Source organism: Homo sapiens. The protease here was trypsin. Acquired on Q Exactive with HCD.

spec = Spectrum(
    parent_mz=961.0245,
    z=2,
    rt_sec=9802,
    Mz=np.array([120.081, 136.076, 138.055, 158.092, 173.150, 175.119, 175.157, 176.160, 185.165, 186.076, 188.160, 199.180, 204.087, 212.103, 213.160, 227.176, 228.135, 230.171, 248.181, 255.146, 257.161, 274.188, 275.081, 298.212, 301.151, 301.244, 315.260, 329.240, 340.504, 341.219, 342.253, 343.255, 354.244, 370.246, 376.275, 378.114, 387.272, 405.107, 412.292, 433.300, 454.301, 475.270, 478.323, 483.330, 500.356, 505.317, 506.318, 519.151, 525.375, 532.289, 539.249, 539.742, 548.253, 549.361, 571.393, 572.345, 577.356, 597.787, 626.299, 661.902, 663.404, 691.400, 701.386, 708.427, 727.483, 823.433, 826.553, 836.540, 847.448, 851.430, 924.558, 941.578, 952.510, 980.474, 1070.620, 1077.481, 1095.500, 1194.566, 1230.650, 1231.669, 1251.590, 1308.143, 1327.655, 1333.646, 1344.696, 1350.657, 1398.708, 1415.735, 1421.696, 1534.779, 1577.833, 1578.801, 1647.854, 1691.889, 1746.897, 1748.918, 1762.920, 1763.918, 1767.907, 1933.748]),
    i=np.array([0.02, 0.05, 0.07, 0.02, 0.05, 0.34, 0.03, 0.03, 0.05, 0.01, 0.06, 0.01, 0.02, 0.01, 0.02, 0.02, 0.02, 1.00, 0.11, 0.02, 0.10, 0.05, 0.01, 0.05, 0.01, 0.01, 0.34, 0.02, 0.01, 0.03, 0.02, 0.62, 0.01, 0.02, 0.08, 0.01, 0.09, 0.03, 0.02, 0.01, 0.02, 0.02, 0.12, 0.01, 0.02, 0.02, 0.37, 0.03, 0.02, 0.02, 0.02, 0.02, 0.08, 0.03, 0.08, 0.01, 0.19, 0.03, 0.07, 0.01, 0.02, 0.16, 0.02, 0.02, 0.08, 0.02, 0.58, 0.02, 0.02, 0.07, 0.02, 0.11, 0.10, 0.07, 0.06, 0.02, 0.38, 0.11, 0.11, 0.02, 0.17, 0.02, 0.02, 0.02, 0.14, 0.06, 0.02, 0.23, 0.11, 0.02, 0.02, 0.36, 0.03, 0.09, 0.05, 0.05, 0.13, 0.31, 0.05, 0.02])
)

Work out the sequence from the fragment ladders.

The neutral mass is 1920.034 Da for the 2+ precursor at m/z 961.0245.

y ions read from the C-terminal end; the starting point is water plus a proton (19.018):
y1 175.119: +156.101 = R
y2 274.188: +99.069 = V
y3 387.272: +113.084 = L/I
y4 500.356: +113.084 = L/I
y5 571.393: +71.037 = A
y 727.483: +156.090 = tentatively R, or G + V, order unknown
y 826.553: +99.070 = V
y 941.578: +115.025 = D
y 1070.620: +129.042 = E
y 1230.650: +160.030 = C(+57.02)
y 1344.696: +114.046 = N
y 1415.735: +71.039 = A
y 1578.801: +163.066 = Y
Subtract the last y ion from the whole peptide (MH+): 342.24 = L/I with the terminal +229.16

b series, N-terminal end first, starting from the mass of a proton (1.007):
b1 343.255: +342.248 = L/I with the terminal +229.16
b2 506.318: +163.063 = Y
b3 577.356: +71.038 = A
b4 691.400: +114.044 = N
b5 851.430: +160.030 = C(+57.02)
b6 980.474: +129.044 = E
b7 1095.500: +115.026 = D
b8 1194.566: +99.066 = V
b9 1251.590: +57.024 = G
b10 1350.657: +99.067 = V
b11 1421.696: +71.039 = A
b12 1534.779: +113.083 = L/I
b13 1647.854: +113.075 = L/I
(MH+ - H2O) less the final b ion: 255.18 = tentatively R + V, order unknown

Match: (+229.16)-LYANC(+57.02)EDVGVAILVR, calculated mass 1920.034 Da. Telling L from I takes more than these masses.

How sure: confident
Marked peaks: 136.076 is imm Y; 158.092 is y(1)-NH3; 175.119 is y(1); 185.165 is LV-CO internal; 199.180 is IL-CO internal; 213.160 is LV internal; 227.176 is IL internal; 228.135 is GVA internal; 230.171 is intact tag; 257.161 is y(2)-NH3; 274.188 is y(2); 275.081 is NC(+57.02) internal; 298.212 is AIL internal; 315.260 is a(1); 341.219 is GVAI internal; 343.255 is b(1); 370.246 is y(3)-NH3; 387.272 is y(3); 405.107 is C(+57.02)ED internal; 478.323 is a(2); 483.330 is y(4)-NH3; 500.356 is y(4); 506.318 is b(2); 519.151 is NC(+57.02)ED internal; 549.361 is a(3); 571.393 is y(5); 577.356 is b(3); 663.404 is a(4); 691.400 is b(4); 727.483 is y(7); 823.433 is a(5); 826.553 is y(8); 851.430 is b(5); 924.558 is y(9)-NH3; 941.578 is y(9); 952.510 is p-NH3²⁺; 980.474 is b(6); 1070.620 is y(10); 1077.481 is b(7)-H2O; 1095.500 is b(7); 1194.566 is b(8); 1230.650 is y(11); 1251.590 is b(9); 1344.696 is y(12); 1350.657 is b(10); 1398.708 is y(13)-NH3; 1415.735 is y(13); 1421.696 is b(11); 1534.779 is b(12); 1578.801 is y(14); 1647.854 is b(13)